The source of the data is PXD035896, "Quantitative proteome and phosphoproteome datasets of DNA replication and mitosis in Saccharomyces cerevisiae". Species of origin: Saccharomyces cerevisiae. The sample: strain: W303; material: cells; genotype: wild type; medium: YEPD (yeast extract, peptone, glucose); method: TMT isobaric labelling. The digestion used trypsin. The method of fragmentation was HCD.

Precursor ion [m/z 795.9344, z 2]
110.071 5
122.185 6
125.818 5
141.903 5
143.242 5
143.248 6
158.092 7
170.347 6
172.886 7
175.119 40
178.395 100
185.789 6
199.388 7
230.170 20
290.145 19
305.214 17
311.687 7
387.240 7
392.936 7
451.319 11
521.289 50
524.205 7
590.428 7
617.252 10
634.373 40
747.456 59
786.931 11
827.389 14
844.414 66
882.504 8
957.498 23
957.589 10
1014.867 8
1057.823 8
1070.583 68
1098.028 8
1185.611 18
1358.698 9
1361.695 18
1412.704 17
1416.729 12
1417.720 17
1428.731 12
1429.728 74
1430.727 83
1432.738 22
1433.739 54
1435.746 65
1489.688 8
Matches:
- (tmtpro)-TDIIPIASGEDR - high, 99%
Modifications: a TMTpro tag on the N-terminus
Elemental formula: C62[13C]7H116N16[15N]2O24
Explained intensity: 41%
Backbone bonds with an ion: 7 of 11
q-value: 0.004
Protein match: Ribosomal RNA-processing protein 15 (RRP15, Q06511)
Residues: 161-172
Species: Saccharomyces cerevisiae
Observed mass: 1589.854 Da
Peak identities: 1070.583 (y(10)); 844.414 (y(8)); 747.456 (b(4)); 521.289 (b(2)); 175.119 (y(1)); 634.373 (b(3)); 957.498 (y(9)); 290.145 (y(2)); 1185.611 (y(11)); 305.214 (cleaved tag); 827.389 (y(8)-NH3); 786.931 (prec-H2O++); 957.589 (b(6)); 617.252 (y(6)-NH3); 158.092 (y(1)-NH3)